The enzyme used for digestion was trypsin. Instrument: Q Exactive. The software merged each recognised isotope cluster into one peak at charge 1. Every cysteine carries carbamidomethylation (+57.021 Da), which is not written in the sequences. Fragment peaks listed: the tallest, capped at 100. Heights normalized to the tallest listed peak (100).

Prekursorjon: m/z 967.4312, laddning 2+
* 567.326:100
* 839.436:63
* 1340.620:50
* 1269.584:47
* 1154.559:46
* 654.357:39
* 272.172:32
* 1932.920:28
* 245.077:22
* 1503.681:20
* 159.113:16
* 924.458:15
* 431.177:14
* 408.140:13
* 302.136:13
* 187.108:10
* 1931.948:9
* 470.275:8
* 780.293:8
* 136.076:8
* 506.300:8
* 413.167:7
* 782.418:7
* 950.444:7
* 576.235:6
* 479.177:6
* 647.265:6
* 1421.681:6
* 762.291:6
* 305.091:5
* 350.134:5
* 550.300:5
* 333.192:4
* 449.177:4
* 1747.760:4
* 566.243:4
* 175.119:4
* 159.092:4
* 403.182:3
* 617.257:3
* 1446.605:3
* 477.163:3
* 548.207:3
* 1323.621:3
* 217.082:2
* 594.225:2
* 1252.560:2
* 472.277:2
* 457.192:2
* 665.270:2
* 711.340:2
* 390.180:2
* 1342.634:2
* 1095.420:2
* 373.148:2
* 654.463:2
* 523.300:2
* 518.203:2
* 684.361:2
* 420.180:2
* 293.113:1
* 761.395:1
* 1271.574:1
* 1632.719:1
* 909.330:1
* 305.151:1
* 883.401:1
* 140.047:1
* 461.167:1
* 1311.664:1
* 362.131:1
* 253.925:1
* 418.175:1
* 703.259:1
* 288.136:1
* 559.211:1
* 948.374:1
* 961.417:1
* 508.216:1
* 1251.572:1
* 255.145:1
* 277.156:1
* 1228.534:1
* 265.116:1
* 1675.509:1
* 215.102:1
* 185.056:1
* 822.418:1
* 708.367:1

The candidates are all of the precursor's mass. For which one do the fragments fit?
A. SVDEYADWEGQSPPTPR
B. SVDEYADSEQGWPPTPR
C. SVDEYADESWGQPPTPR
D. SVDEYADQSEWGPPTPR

Option A. b and y ions with a match: 19 for A, 15 for B, 16 for C and 15 for D.

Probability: 99%
Peak labels: 175.119 (y1 +R) | 272.172 (y2 +P) | 470.275 (y4 +PT) | 567.326 (y5 +P) | 654.357 (y6 +S) | 782.418 (y7 +Q) | 839.436 (y8 +G) | 1154.559 (y10 +WE) | 1269.584 (y11 +D) | 1340.620 (y12 +A) | 1503.681 (y13 +Y) | 1632.719 (y14 +E) | 1747.760 (y15 +D) | 187.108 (b2 +SV) | 302.136 (b3 +D) | 431.177 (b4 +E) | 665.270 (b6 +YA) | 780.293 (b7 +D) | 1095.420 (b9 +WE) | 255.145 (y2-NH3) | 550.300 (y5-NH3) | 822.418 (y8-NH3) | 1251.572 (y11-H2O) | 1252.560 (y11-NH3) | 413.167 (b4-H2O) | 576.235 (b5-H2O) | 647.265 (b6-H2O) | 762.291 (b7-H2O) | 948.374 (b8-H2O) | 159.113 (a2) | 403.182 (a4) | 215.102 (int VD) | 217.082 (int DE-CO) | 245.077 (int DE) | 265.116 (int EY-CO) | 293.113 (int EY) | 350.134 (int YAD) | 373.148 (int ADW) | 408.140 (int DEY) | 479.177 (int DEYA) | 136.076 (Imm-Y) | 159.092 (Imm-W)